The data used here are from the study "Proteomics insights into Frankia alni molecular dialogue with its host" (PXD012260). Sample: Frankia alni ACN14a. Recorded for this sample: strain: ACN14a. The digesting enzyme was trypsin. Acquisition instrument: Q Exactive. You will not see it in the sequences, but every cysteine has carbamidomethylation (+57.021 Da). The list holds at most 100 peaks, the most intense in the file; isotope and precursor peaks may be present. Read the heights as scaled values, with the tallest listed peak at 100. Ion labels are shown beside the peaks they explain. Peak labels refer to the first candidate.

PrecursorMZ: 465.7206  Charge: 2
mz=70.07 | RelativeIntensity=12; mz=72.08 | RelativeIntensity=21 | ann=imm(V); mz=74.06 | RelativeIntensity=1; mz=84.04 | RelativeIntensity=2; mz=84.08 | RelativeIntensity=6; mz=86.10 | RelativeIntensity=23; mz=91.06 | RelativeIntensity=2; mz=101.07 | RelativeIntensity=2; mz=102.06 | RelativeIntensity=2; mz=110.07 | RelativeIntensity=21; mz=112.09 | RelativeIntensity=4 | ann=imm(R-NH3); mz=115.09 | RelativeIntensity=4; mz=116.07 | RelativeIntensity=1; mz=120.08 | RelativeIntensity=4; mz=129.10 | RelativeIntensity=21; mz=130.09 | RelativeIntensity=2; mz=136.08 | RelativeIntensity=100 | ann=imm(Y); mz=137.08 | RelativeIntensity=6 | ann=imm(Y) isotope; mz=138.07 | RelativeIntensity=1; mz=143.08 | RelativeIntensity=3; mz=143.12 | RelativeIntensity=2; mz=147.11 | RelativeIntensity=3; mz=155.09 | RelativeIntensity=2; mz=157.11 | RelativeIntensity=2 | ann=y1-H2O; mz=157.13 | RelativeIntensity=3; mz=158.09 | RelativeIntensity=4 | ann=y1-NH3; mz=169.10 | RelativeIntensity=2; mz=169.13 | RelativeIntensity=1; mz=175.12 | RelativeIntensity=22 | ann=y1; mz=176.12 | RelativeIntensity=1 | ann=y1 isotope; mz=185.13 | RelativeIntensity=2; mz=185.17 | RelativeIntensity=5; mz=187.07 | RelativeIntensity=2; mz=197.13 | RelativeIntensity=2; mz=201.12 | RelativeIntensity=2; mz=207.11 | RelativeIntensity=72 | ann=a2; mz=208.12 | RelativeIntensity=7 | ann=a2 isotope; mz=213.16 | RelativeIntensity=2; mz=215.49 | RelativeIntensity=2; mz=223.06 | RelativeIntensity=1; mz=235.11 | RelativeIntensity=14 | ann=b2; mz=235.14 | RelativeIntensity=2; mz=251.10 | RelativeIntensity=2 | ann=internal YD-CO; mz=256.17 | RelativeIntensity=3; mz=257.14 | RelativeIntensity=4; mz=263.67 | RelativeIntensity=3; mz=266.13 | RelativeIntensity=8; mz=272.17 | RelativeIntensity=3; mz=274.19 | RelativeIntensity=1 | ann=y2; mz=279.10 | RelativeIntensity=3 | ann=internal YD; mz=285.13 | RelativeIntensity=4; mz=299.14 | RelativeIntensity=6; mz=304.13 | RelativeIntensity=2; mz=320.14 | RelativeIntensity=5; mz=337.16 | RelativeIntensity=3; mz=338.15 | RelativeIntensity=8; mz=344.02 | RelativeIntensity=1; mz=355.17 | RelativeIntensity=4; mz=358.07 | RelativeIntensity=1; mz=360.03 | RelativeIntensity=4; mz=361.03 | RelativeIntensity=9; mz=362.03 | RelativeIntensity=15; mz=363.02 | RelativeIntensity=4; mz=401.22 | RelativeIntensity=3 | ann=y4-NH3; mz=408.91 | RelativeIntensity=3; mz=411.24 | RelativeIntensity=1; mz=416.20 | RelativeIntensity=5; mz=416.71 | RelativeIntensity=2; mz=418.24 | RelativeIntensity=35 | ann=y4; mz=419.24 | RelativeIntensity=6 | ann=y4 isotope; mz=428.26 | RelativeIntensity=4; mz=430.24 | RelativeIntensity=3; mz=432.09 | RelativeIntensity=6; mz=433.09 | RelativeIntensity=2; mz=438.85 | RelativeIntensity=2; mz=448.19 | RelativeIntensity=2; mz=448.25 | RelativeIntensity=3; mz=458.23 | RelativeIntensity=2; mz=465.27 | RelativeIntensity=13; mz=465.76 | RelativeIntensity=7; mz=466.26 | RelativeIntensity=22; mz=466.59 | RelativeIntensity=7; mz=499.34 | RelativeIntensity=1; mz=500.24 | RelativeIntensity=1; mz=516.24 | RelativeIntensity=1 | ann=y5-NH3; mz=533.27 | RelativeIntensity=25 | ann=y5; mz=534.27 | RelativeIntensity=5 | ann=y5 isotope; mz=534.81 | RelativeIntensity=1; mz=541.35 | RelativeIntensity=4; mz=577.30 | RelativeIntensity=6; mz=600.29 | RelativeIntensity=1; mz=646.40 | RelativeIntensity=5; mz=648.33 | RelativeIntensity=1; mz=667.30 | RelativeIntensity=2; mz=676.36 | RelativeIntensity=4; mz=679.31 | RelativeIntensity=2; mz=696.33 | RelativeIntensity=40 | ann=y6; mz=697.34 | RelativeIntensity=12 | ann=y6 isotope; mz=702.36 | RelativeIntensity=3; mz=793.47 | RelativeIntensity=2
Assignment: AYYDGSVR - 99%
Monoisotopic mass: 929.4243 Da | Precursor error: +2.5 ppm | Explained intensity: 53% | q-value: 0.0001 | From protein: Uncharacterized protein (FRAAL0247, Q0RU20) | Location: 162-169 | Measured neutral mass: 929.427 Da | Stretches of unproven order: A1-Y2, G5-S6